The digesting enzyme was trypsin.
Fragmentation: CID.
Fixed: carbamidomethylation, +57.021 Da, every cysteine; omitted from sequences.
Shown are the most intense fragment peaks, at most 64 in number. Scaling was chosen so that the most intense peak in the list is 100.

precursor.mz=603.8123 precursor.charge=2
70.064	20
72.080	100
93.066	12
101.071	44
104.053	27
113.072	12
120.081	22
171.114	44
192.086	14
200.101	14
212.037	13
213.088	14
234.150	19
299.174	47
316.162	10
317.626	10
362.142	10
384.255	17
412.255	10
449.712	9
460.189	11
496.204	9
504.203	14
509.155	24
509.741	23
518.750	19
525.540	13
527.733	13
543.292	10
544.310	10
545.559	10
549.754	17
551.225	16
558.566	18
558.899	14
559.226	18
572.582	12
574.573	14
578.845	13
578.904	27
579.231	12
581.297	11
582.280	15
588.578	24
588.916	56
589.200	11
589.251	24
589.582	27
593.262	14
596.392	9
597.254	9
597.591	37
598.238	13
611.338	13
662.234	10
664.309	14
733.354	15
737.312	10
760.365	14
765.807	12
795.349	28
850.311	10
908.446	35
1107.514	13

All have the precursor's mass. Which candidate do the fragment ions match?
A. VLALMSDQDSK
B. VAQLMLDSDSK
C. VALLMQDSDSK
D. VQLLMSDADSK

VAQLMLDSDSK, listed as B.

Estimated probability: 90%
Annotated peaks: 72.080: Imm-V, 101.071: Imm-Q, 104.053: Imm-M, 171.114: b2, 299.174: b3, 384.255: a4, 412.255: b4, 509.741: y9-H2O²⁺, 518.750: y9²⁺, 543.292: b5, 551.225: y5, 664.309: y6, 795.349: y7, 908.446: y8, 1107.514: y10